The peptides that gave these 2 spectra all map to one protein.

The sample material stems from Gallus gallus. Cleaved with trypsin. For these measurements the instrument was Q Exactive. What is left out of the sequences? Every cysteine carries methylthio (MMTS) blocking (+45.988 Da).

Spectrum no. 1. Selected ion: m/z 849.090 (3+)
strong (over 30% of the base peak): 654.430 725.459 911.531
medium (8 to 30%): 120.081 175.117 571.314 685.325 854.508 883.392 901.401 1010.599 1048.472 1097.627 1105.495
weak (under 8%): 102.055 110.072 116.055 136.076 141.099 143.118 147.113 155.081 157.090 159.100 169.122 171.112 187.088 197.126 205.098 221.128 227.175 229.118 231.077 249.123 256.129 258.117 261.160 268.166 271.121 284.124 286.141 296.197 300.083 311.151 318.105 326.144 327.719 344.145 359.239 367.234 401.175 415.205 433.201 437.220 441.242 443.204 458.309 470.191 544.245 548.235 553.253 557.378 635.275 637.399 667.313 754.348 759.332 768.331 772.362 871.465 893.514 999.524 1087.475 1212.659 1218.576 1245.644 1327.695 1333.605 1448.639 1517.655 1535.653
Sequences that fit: {"TFGHELSEFGLDN(+0.98)SVGEAPVVAIR": "99%"}
Annotated peaks:
imm E	102.055
imm H	110.072
imm F	120.081
int(GL-28)	143.118
int(GL)	171.112
y1	175.117
int(FG)	205.098
a2	221.128
int(LD)	229.118
b2	249.123
int(APV)	268.166
int(GLD)	286.141
int(PVV)	296.197
y6(2+)	327.719
int(LDN(+0.98))	344.145
y3	359.239
int(APVV)	367.234
a4	415.205
b4	443.204
y4	458.309
b10-18(2+)	544.245
b10(2+)	553.253
y5	557.378
y6-17	637.399
y6	654.430
b12(2+)	667.313
b6	685.325
y7	725.459
b7-18	754.348
b14-18(2+)	759.332
b14(2+)	768.331
b7	772.362
y8	854.508
b8-18	883.392
y9-18	893.514
b8	901.401
y9	911.531
y10	1010.599
b9	1048.472
b10-18	1087.475
y11	1097.627
b10	1105.495
y12	1212.659
b11	1218.576
y13	1327.695
b12	1333.605
b13	1448.639
b14-18	1517.655
b14	1535.653

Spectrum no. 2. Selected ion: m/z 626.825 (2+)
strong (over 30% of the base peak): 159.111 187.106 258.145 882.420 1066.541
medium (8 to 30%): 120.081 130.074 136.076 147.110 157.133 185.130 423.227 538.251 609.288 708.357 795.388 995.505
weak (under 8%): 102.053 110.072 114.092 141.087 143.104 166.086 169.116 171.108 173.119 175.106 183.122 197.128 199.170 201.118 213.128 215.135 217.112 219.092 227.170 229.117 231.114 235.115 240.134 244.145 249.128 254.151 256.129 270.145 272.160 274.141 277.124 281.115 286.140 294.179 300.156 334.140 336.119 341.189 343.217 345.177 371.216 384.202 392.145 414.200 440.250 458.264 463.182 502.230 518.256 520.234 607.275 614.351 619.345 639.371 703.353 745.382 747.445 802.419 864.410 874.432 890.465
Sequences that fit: {"SVALSSVADFEK": "99%"}
Annotated peaks:
imm F	120.081
int(AL-28)	157.133
a2	159.111
int(AL)	185.130
b2	187.106
b3-18	240.134
int(ALS-18)	254.151
int(SSV-18)	256.129
b3	258.145
int(ALS)	272.160
int(SSV)	274.141
int(VAD)	286.140
int(ADF)	334.140
int(SSVA)	345.177
int(DFE)	392.145
y3	423.227
b5-18	440.250
b5	458.264
int(ADFE)	463.182
y4	538.251
y5	609.288
y6	708.357
y7	795.388
y8-18	864.410
y8	882.420
y9	995.505
y10	1066.541

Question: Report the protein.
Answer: Protein disulfide-isomerase A3 (PDIA3, Q8JG64).

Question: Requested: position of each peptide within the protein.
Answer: SVALSSVADFEK (134-145), TFGHELSEFGLDNSVGEAPVVAIR (304-327).

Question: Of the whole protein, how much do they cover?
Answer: Residue count: 36 covered of 505 total (7%).